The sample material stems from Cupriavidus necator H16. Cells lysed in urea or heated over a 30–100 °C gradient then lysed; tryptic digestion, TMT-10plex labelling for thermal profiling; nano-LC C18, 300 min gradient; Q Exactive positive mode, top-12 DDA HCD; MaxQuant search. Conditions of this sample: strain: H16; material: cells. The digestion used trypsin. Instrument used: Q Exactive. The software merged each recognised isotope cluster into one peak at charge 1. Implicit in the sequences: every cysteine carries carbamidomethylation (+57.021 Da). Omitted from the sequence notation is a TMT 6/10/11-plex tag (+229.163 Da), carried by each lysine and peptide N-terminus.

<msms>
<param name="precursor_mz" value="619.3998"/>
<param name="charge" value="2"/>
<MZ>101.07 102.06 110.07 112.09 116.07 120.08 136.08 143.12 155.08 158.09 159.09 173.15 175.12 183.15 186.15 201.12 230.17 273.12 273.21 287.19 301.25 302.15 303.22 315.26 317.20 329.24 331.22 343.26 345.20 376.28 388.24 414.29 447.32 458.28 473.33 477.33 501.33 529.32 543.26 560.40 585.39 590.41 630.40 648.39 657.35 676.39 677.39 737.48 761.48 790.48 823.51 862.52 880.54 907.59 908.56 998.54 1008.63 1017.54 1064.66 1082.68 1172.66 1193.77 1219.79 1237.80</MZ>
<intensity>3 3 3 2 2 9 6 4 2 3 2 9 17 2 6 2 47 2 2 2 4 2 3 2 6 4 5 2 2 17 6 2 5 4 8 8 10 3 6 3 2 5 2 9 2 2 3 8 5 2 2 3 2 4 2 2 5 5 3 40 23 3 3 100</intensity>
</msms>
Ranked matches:
  TGIFLTK (very high, 99%)
Modifications: only the fixed ones | Chemical formula: C53[13C]8H102N10[15N]2O14 | Explained intensity: 53% | Bond coverage: 6 of 6 | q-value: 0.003 | From protein: Glyceraldehyde-3-phosphate dehydrogenase (gapA, Q0K700) | Location: 98-104 | Neutral mass: 1236.785 Da | Cleavage: one end was not made by the enzyme
Interpreted peaks:
- 120.08: Imm-F
- 230.17: intact tag
- 303.22: a1+
- 331.22: b1+
- 376.28: y1+
- 388.24: b2+
- 473.33: a3+
- 477.33: y2+
- 501.33: b3+
- 590.41: y3+
- 648.39: b4+
- 737.48: y4+
- 761.48: b5+
- 862.52: b6+
- 907.59: y6+
- 1237.80: prec+